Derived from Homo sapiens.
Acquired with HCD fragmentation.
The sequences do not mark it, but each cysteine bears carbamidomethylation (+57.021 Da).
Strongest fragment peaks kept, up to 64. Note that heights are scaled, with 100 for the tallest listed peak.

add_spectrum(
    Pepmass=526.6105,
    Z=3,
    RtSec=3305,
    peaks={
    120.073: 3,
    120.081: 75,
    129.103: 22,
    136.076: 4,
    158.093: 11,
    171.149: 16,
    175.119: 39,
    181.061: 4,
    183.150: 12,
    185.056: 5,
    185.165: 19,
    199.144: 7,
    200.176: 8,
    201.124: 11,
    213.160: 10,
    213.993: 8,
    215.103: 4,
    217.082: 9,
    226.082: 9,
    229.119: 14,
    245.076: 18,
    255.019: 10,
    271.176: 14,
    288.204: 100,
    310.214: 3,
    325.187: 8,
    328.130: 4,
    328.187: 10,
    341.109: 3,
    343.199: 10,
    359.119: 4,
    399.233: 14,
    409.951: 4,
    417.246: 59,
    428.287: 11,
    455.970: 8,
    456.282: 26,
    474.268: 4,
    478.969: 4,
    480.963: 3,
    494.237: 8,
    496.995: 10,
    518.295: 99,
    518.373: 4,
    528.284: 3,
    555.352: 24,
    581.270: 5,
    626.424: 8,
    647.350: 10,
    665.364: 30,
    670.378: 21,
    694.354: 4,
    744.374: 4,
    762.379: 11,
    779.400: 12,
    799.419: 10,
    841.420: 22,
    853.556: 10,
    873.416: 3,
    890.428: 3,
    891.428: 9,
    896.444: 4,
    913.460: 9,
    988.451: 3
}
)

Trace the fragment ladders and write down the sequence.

The precursor ion (m/z 526.6105, charge 3+) has a neutral mass of 1576.810 Da.

y fragments, read from the C-terminus, starting with one water and one proton (19.018):
y1 175.119: +156.101 = R
y2 288.204: +113.085 = L/I
y3 417.246: +129.042 = E
y4 518.295: +101.049 = T
y5 665.364: +147.069 = F
y6 779.400: +114.036 = N
Gap between the last y ion and the whole peptide (MH+): 798.42 = an unread stretch

b ladder, read from the N-terminal end, beginning with a proton (1.007):
b? 343.199: +342.192 = possibly R + W
b? 456.282: +113.083 = L/I
b? 555.352: +99.070 = V
b? 670.378: +115.026 = D
b? 799.419: +129.041 = E
b? 913.460: +114.041 = N

That gives {342.192}LVDENFTELR; these steps do not settle the rest. I and L are not distinguished.

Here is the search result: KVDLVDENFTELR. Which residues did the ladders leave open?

KVD accounts for the 342.192 gap (calc. 342.190).
Whole peptide: calculated 1576.810 Da, measured 1576.810.

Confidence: near certain, 99%
Matched peaks: y1 = 175.119, y2 = 288.204, y3 = 417.246, y4 = 518.295, y5 = 665.364, y6 = 779.400, b3 = 343.199, b4 = 456.282, b5 = 555.352, b6 = 670.378, b7 = 799.419, b8 = 913.460, y1-NH3 = 158.093, y2-NH3 = 271.176, y3-H2O = 399.233, y5-H2O = 647.350, y6-NH3 = 762.379, y7-NH3 = 891.428, b3-H2O = 325.187, b8-NH3 = 896.444, a2 = 200.176, a4 = 428.287, LV-CO internal = 185.165, DL-CO internal = 201.124, LV internal = 213.160, VD internal = 215.103, DE-CO internal = 217.082, DL internal = 229.119, DE internal = 245.076, VDL internal = 328.187, DEN-H2O internal = 341.109, DEN internal = 359.119, imm. F = 120.081